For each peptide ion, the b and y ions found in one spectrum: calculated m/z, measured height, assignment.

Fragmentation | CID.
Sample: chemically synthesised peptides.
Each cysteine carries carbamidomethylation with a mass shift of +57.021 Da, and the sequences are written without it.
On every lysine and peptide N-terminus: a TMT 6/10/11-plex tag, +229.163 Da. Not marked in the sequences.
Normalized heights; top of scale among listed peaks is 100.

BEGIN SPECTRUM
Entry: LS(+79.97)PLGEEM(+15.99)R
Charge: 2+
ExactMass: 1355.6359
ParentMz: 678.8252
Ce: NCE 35
847.398   100 "y7"
510.253   27 "b2"
637.261   21 "y5"
607.305   19 "b3"
1035.496   15 "b7"
720.389   13 "b4"
906.453   12 "b6"
322.154   9 "y2"
451.197   9 "y3"
343.254   6 "b1"
580.240   4 "y4"
777.411   4 "b5"
1014.396   3 "y8"
1182.531   3 "b8"
END SPECTRUM

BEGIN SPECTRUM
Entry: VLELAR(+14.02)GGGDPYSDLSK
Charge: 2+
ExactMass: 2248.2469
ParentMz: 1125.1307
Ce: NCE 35
1211.695   100 "b10"
1038.567   94 "y7"
1039.646   50 "b8"
576.392   17 "y3"
1673.870   12 "b14"
1324.658   5 "y11"
577.301   4 "y8²⁺"
839.952   4 "y14²⁺"
376.276   3 "y1"
463.308   3 "y2"
571.365   3 "b3"
606.351   3 "b10²⁺"
778.451   3 "y5"
837.438   3 "b14²⁺"
925.603   3 "b6"
1096.668   3 "b9"
1210.615   3 "y9"
684.449   2 "b4"
691.419   2 "y4"
755.486   2 "b5"
779.925   1 "b13²⁺"
1267.637   1 "y10"
END SPECTRUM

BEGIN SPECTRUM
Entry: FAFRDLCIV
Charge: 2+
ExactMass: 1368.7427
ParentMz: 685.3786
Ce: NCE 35
570.297   100 "b7²⁺"
433.740   94 "b5²⁺"
626.839   72 "b8²⁺"
993.519   30 "y8"
866.472   15 "b5"
922.482   15 "y7"
490.282   14 "b6²⁺"
377.239   13 "b1"
448.276   13 "b2"
595.344   13 "b3"
1139.587   11 "b7"
376.226   10 "b4²⁺"
979.556   6 "b6"
775.413   5 "y6"
504.285   3 "y4"
751.445   3 "b4"
231.170   2 "y2"
619.312   2 "y5"
1252.671   2 "b8"
391.201   1 "y3"
END SPECTRUM

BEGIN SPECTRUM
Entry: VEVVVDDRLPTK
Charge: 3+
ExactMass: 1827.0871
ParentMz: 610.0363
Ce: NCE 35
479.798   100 "y6²⁺"
870.513   34 "b6"
422.284   27 "y5²⁺"
574.376   10 "y3"
571.324   5 "b8²⁺"
687.460   5 "y4"
750.435   5 "y11²⁺"
458.281   4 "b2"
557.350   4 "b3"
656.418   4 "b4"
985.540   4 "b7"
685.914   3 "y10²⁺"
755.486   3 "b5"
376.276   2 "y1"
287.692   1 "y3²⁺"
329.239   1 "b1"
477.323   1 "y2"
627.866   1 "b9²⁺"
636.380   1 "y9²⁺"
END SPECTRUM

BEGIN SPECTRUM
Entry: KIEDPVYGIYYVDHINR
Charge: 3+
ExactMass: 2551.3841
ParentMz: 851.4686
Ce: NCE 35
829.555   100 "b3"
472.794   52 "b4²⁺"
818.971   52 "b10²⁺"
680.897   24 "b8²⁺"
737.440   18 "b9²⁺"
1007.551   18 "b13²⁺"
539.305   17 "y4"
1608.817   15 "y13"
1079.527   14 "y8"
652.387   13 "b7²⁺"
654.332   13 "y5"
944.582   13 "b4"
916.464   12 "y7"
570.855   10 "b6²⁺"
804.912   10 "y13²⁺"
1189.643   10 "b16²⁺"
587.428   7 "b1"
706.852   7 "y11²⁺"
753.400   7 "y6"
900.503   7 "b11²⁺"
1249.632   7 "y10"
540.267   6 "y8²⁺"
700.512   5 "b2"
756.386   5 "y12²⁺"
950.037   5 "b12²⁺"
415.281   4 "b3²⁺"
521.321   4 "b5²⁺"
1140.703   4 "b6"
1412.696   4 "y11"
402.246   3 "y3"
596.809   3 "y9²⁺"
1041.635   3 "b5"
1076.080   3 "b14²⁺"
1132.622   3 "b15²⁺"
1360.788   3 "b8"
458.735   2 "y7²⁺"
625.320   2 "y10²⁺"
926.947   2 "y15²⁺"
983.489   2 "y16²⁺"
1192.611   2 "y9"
1303.766   2 "b7"
1473.872   2 "b9"
289.162   1 "y2"
350.760   1 "b2²⁺"
862.426   1 "y14²⁺"
END SPECTRUM

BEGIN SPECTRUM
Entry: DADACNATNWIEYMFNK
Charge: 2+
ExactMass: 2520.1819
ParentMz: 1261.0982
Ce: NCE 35
531.261   100 "b3"
1060.533   94 "y6"
931.491   89 "y5"
1173.618   58 "y7"
1162.500   57 "b9"
1590.706   55 "b12"
1990.935   51 "y14"
1348.579   49 "b10"
1461.663   49 "b11"
947.409   45 "b7"
768.428   44 "y4"
876.372   43 "b6"
1359.697   43 "y8"
1574.787   39 "y10"
1473.740   37 "y9"
637.387   36 "y3"
1048.457   35 "b8"
1753.769   30 "b13"
1759.868   23 "y12"
490.319   22 "y2"
762.329   22 "b5"
1645.825   16 "y11"
1884.809   16 "b14"
602.298   15 "b4"
1919.898   13 "y13"
376.276   11 "y1"
416.234   5 "b2"
787.897   2 "y10²⁺"
823.416   2 "y11²⁺"
995.971   2 "y14²⁺"
1053.485   2 "y15²⁺"
END SPECTRUM

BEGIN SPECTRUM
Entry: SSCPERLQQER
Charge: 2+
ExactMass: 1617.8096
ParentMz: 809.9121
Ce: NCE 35
722.856   100 "b10²⁺"
1444.705   66 "b10"
790.360   58 "b5"
673.363   51 "y5"
658.335   25 "b9²⁺"
594.306   17 "b8²⁺"
564.265   15 "b3"
829.464   15 "y6"
1187.604   15 "b8"
946.461   12 "b6"
404.234   7 "b2"
415.236   7 "y6²⁺"
608.299   7 "y9²⁺"
661.318   5 "b4"
1055.559   5 "y8"
432.220   3 "y3"
473.734   3 "b6²⁺"
479.757   3 "y7²⁺"
560.279   3 "y4"
651.815   3 "y10²⁺"
1059.545   3 "b7"
1215.590   3 "y9"
304.162   2 "y2"
528.283   2 "y8²⁺"
530.276   2 "b7²⁺"
END SPECTRUM